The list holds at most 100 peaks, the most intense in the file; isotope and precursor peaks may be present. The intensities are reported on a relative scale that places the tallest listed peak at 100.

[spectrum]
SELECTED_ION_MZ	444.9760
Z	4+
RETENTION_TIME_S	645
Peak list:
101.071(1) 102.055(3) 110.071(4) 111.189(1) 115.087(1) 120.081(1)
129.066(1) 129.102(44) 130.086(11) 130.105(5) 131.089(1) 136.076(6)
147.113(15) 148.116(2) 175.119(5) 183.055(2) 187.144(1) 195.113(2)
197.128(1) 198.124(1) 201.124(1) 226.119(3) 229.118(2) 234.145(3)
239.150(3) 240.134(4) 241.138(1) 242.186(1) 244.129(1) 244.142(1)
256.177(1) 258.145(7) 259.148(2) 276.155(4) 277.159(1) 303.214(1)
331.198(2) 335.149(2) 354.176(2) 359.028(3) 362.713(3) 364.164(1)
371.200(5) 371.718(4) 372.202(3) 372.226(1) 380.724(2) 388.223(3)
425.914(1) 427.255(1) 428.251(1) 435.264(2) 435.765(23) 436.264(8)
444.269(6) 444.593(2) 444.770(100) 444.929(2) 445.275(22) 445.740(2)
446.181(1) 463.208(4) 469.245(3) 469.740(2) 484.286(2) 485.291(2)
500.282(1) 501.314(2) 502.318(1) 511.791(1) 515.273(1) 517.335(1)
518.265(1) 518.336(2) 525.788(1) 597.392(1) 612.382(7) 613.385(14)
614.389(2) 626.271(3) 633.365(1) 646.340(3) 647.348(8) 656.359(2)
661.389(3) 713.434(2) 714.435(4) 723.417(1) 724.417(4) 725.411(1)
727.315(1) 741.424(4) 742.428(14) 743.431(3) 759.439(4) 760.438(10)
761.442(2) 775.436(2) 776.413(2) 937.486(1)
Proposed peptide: IKHRTGDEITYQC(cam)R (0.90)
PTMs: carbamidomethylation on C13
Calculated mass: 1775.8737 Da
Error: +0.7 ppm
Bond coverage: 7 of 13
Protein: Complement factor H (CFH, P08603)
Position in protein: 282-295
Taxon: Homo sapiens
Observed mass: 1775.875 Da
Stretches of unproven order: I1-K2, H3-E8
Peak assignments: [(175.119, "y1"), (335.149, "y2"), (463.208, "y3"), (626.271, "y4"), (727.315, "y5"), (364.164, "y5 2+"), (242.186, "b2"), (937.486, "b8"), (469.245, "b8 2+"), (525.788, "b9 2+"), (517.335, "b4-H2O"), (101.071, "Q immonium"), (102.055, "E immonium"), (110.071, "H immonium"), (136.076, "Y immonium")]

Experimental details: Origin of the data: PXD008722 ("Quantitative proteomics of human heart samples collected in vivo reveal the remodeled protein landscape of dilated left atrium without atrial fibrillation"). The sample was obtained from Homo sapiens. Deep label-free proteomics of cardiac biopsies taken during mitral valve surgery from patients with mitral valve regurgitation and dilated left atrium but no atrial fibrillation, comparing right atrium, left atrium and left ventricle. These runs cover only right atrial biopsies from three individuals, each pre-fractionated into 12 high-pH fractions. Sample conditions: material: right atrium biopsy; clinical group: mitral valve regurgitation; fraction: 2. Proteolysis was carried out with trypsin. The instrument in this experiment was Q Exactive; ions were fragmented by HCD.